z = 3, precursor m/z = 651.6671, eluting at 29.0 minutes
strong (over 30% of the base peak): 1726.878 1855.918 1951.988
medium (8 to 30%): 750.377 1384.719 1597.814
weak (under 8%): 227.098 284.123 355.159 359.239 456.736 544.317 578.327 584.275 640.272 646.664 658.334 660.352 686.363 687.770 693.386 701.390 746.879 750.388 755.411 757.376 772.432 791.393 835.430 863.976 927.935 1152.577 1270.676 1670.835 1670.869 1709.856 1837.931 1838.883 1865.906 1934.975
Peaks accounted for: 227.098: b_2+; 284.123: b_3+; 355.159: b_4+; 359.239: y_3+; 701.390: y_6+; 750.377: y_13++; 791.393: y_14-NH3++; 835.430: y_15++; 1270.676: y_11+; 1384.719: y_12+; 1709.856: y_16-NH3+; 1726.878: y_16+; 1838.883: y_17-NH3+; 1855.918: y_17+
Best hit: PEGAVDNGQLRDVNEAIR
How sure: 99%
Precursor error: +4.2 ppm; Intensity explained: 52%; Protein: Ketol-acid reductoisomerase (NADP(+)) (ilvC, P05793); Residues: 449-466; Species: Escherichia coli; Neutral mass: 1951.979 Da; Specificity: one end was not made by the enzyme; Order not fixed by the main ion series: G8-D12, V13-E15, A16-R18

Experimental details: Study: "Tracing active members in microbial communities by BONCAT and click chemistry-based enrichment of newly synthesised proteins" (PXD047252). The study covers Saccharomyces cerevisiae and Escherichia coli str. K-12 substr. W3110. Sample conditions: extract: newly synthesised protein eluate (amino acid-blocked streptavidin beads). enzyme=trypsin. Data were collected on Bruker Daltonics timsTOF series.